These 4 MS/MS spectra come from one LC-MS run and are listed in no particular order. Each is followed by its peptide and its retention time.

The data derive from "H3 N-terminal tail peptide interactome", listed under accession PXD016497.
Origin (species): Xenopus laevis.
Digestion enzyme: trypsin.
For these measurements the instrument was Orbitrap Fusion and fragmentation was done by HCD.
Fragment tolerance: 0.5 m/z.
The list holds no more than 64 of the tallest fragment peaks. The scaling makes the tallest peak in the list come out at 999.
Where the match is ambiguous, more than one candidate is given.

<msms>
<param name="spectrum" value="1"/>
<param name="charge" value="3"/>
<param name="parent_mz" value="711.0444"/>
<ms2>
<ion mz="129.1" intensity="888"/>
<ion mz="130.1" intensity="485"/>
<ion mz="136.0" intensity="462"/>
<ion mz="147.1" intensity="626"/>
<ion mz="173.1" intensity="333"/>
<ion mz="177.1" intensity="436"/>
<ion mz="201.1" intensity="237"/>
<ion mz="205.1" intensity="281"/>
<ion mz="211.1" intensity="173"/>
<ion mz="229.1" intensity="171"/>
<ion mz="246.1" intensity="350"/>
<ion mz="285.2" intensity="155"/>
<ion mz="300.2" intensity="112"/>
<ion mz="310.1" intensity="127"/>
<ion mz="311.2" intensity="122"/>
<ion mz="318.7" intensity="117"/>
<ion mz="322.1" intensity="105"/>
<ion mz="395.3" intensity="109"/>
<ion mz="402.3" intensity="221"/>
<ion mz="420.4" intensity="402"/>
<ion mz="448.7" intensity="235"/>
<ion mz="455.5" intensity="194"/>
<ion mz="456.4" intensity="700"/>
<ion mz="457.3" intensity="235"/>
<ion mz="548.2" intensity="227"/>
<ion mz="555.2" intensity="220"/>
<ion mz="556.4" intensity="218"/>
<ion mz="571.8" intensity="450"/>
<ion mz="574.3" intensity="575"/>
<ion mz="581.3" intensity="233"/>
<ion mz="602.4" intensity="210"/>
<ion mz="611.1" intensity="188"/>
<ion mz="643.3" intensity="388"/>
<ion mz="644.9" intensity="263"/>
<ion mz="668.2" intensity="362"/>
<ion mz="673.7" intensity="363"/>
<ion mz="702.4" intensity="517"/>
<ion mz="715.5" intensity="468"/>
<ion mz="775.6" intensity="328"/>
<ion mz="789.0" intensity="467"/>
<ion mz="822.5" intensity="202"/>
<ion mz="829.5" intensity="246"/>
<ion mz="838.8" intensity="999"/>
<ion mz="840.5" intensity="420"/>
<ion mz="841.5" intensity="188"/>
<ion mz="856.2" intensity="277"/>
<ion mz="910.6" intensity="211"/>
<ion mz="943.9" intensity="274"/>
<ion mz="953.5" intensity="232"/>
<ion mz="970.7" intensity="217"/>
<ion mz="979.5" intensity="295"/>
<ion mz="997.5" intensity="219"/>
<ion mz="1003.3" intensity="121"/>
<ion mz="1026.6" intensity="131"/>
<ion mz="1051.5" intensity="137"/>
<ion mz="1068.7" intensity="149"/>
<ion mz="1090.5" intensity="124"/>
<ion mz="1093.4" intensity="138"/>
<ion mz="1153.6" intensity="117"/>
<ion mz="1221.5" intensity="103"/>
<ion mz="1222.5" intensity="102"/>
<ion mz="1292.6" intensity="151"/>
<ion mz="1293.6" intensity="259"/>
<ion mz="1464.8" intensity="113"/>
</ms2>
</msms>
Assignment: ISNEHSPVDLEAHFVPLVK
Confidence: 99%
Alternatives: n/a
Annotated peaks: b15^2+ at 838.8 | y1-H2O at 129.1 | y4 at 456.4 | y1 at 147.1 | y6 at 702.4 | b13^2+ at 715.5 | b14^2+ at 789.0 | y7^2+ at 420.4 | y18^3+ at 673.7 | b6 at 668.2 | y2 at 246.1 | a2 at 173.1 | y14^2+ at 775.6 | b9 at 979.5 | b17^2+ at 943.9 | b15-H2O^2+ at 829.5 | b2 at 201.1 | y4 iso1 at 457.3 | b5 at 581.3 | y8 at 910.6 | b11-H2O^2+ at 602.4 | y7-NH3 at 822.5 | y2-NH3 or y4^2+ at 229.1 | b12 at 1292.6 | b11 at 1221.5
Elution time: 58.3 minutes

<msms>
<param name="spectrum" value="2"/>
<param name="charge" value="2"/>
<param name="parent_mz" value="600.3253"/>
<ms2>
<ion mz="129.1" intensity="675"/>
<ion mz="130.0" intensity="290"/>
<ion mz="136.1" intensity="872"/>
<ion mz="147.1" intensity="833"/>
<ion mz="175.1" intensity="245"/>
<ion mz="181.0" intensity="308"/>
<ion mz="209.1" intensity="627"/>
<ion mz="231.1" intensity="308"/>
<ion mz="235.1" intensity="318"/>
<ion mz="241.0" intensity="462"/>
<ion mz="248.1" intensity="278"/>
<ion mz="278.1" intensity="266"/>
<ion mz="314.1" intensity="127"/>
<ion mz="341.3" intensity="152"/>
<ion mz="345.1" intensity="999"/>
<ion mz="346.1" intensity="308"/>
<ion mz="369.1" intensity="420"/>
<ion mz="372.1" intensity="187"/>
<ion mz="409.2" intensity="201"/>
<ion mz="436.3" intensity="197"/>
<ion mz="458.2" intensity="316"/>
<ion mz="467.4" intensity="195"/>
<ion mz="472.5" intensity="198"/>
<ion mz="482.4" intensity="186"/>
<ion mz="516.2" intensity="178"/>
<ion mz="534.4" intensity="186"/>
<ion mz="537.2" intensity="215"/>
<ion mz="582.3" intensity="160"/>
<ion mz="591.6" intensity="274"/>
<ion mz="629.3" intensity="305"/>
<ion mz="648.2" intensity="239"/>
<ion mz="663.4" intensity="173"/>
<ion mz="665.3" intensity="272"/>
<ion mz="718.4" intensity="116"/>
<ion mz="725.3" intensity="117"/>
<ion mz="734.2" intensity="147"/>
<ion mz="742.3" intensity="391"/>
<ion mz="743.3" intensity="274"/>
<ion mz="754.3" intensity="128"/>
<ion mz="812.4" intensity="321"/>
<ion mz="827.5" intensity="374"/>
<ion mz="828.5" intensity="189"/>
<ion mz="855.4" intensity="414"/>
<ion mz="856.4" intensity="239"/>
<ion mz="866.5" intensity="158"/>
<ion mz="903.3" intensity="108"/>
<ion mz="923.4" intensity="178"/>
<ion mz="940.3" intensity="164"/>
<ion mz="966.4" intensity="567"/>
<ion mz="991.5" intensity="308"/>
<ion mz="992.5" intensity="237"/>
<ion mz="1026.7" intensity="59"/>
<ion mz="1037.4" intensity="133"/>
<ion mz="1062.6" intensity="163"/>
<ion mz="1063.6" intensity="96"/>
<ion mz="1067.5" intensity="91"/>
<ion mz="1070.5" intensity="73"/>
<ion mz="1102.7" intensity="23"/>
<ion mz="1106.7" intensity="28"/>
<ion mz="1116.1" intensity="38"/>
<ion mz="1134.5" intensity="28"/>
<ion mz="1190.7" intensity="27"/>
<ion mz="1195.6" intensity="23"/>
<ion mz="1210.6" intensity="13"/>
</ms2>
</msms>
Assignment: HAGSEFLLPTK
Confidence: 99%
Alternatives: n/a
Annotated peaks: y3 at 345.1 | y1 at 147.1 | y1-H2O at 129.1 | b2 at 209.1 | b8 at 855.4 | b7 at 742.3 | y4 at 458.2 | a2 at 181.0 | y9 at 991.5 | y2-NH3 at 231.1 | b6 at 629.3 | y2 or b3-H2O at 248.1 | p-H2O^2+ at 591.6 | b8 iso1 at 856.4 | y9 iso1 at 992.5 | y10 at 1062.6 | y6 at 718.4 | y10 iso1 at 1063.6
Elution time: 29.9 minutes

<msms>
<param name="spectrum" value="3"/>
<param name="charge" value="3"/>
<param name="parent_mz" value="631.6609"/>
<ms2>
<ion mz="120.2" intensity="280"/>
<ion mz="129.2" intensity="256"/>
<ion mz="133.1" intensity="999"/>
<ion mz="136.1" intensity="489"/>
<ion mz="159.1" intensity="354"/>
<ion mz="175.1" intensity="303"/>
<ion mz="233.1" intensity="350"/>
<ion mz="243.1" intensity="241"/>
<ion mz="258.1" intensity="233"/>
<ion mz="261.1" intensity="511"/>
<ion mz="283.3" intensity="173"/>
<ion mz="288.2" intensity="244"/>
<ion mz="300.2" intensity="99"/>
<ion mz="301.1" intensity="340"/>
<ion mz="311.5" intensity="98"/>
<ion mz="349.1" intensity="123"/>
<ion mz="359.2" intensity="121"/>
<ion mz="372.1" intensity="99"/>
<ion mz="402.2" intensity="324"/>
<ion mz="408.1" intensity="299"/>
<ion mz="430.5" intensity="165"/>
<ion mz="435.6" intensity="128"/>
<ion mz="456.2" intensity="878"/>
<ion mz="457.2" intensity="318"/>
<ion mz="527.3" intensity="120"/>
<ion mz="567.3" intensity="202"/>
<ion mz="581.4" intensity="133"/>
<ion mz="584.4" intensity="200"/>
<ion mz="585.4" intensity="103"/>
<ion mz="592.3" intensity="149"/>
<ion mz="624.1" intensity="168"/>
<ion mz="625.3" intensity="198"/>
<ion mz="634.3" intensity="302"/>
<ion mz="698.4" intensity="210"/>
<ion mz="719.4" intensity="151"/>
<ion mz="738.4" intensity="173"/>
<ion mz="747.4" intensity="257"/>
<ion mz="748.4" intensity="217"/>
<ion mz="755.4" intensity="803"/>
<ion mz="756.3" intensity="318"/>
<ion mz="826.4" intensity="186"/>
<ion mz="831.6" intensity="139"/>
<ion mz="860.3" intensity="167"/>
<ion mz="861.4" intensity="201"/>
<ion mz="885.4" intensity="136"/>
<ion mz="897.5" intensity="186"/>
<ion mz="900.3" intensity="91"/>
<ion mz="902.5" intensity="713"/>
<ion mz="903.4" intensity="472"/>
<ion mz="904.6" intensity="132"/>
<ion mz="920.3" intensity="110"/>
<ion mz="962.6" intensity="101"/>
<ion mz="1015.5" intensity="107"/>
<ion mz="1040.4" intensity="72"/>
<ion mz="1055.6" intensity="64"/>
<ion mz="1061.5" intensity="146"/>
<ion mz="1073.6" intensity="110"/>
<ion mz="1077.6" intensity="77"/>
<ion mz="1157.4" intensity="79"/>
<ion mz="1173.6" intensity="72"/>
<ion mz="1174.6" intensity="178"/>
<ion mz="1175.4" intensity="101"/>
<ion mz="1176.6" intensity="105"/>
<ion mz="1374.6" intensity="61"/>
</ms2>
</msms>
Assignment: MEFIAQTGIFGNQPALR
Confidence: 99%
Alternatives: n/a
Annotated peaks: y4 at 456.2 | y7 at 755.4 | y8 at 902.5 | b2 at 261.1 | y8 iso1 at 903.4 | a2 at 233.1 | y4 iso1 at 457.2 | y7 iso1 at 756.3 | y1 at 175.1 | b3 at 408.1 | immonium F at 120.2 | y2 at 288.2 | b2-H2O at 243.1 | y6 at 698.4 | y5-NH3 at 567.3 | b8-NH3 at 861.4 | y5 at 584.4 | y7-NH3 at 738.4 | b16^2+ or b8-H2O at 860.3 | b13^2+ at 719.4 | b5 at 592.3 | y3 at 359.2 | y9 at 1015.5 | y5 iso1 at 585.4 | y11 at 1173.6 | y10-NH3 at 1055.6
Elution time: 83.8 minutes

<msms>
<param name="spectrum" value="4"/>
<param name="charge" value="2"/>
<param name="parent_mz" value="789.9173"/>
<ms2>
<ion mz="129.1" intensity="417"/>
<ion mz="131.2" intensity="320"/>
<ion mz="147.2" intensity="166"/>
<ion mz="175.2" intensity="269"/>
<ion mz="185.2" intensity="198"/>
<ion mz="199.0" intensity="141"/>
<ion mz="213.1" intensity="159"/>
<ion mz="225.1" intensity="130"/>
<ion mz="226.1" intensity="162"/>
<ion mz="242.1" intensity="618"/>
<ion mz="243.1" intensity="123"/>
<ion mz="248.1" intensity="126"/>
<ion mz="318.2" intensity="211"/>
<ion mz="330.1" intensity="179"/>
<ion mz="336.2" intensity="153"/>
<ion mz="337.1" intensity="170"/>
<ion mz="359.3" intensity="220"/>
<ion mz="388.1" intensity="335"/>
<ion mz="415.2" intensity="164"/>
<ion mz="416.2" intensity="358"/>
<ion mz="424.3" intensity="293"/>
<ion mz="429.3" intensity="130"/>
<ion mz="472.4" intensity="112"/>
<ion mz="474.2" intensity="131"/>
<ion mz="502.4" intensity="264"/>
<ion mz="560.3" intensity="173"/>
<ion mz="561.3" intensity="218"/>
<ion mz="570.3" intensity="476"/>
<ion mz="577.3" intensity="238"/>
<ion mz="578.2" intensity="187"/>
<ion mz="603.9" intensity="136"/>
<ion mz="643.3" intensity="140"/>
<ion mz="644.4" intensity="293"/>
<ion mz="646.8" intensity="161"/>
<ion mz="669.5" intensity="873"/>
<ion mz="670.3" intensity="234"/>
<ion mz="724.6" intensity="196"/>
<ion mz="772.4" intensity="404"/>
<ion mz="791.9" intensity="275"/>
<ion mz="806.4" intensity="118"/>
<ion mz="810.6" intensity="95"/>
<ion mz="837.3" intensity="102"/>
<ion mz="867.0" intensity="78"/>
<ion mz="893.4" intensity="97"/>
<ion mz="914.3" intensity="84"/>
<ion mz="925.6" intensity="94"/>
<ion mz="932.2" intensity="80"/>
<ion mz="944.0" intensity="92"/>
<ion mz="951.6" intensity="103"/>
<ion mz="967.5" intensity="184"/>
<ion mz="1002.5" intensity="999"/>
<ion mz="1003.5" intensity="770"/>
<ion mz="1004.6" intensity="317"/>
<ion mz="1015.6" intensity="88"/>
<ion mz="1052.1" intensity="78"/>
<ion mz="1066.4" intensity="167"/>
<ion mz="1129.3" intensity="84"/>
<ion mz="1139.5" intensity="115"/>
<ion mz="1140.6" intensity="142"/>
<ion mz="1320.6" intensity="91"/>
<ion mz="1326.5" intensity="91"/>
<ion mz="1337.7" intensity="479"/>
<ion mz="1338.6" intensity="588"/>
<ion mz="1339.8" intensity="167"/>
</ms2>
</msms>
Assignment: LQPTHPVYNIGPDK
Confidence: 99%
Alternatives: n/a
Annotated peaks: y9 at 1002.5 | y12^2+ at 669.5 | y9 iso1 at 1003.5 | b2 at 242.1 | y12 at 1337.7 | y10^2+ at 570.3 | y1-H2O at 129.1 | y4 at 416.2 | b5 at 577.3 | y3 at 359.3 | b5-NH3 at 560.3 | y1 at 147.2 | y6 at 643.3 | b2-NH3 at 225.1 | y7 at 806.4 | y10 at 1139.5 | y12-NH3 at 1320.6
Elution time: 25.9 minutes